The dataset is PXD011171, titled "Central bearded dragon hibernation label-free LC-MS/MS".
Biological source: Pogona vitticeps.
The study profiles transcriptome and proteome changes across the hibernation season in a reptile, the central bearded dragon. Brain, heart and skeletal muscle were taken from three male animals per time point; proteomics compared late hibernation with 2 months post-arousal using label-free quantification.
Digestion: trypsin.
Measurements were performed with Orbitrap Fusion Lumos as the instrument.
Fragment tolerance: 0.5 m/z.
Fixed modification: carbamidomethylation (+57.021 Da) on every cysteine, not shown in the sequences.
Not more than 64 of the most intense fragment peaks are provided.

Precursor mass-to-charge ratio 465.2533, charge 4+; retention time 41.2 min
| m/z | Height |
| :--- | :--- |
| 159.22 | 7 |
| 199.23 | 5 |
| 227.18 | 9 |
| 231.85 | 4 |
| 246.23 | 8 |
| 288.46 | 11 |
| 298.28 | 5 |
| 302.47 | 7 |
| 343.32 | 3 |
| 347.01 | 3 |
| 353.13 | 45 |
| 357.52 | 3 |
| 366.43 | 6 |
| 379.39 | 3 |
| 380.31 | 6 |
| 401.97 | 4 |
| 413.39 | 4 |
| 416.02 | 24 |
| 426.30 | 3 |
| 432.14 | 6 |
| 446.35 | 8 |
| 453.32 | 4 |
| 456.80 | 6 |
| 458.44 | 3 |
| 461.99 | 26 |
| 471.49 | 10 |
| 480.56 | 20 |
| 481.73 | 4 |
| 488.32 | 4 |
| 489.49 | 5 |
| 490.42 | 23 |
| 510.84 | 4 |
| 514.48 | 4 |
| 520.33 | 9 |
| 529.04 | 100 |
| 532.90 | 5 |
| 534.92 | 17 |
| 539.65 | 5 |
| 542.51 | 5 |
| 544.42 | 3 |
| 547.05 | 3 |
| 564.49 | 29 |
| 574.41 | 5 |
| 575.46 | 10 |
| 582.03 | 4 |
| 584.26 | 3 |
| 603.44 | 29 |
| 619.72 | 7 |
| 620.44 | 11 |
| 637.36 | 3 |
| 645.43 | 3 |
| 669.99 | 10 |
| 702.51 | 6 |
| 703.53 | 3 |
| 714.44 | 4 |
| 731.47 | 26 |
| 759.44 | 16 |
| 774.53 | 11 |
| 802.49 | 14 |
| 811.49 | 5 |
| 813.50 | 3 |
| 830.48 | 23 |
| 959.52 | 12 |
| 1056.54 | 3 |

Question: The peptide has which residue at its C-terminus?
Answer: Arginine, written R.

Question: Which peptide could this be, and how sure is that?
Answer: SRVFLQAPEAGGAKAEAR, 99%

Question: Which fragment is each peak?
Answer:
227.18	b(2)-NH3
246.23	y(2)
343.32	b(3)
353.13	y(11)+++
380.31	y(8)++
416.02	y(9)++
446.35	y(4)
480.56	y(10)++
490.42	b(4)
529.04	y(11)++
564.49	y(12)++
574.41	y(5)
575.46	a(5)
603.44	b(5)
645.43	y(6)
702.51	y(7)
703.53	y(7) 13C
714.44	b(6)-NH3
731.47	b(6)
759.44	y(8)
774.53	a(7)
802.49	b(7)
813.50	y(9)-NH3
830.48	y(9)
959.52	y(10)
1056.54	y(11)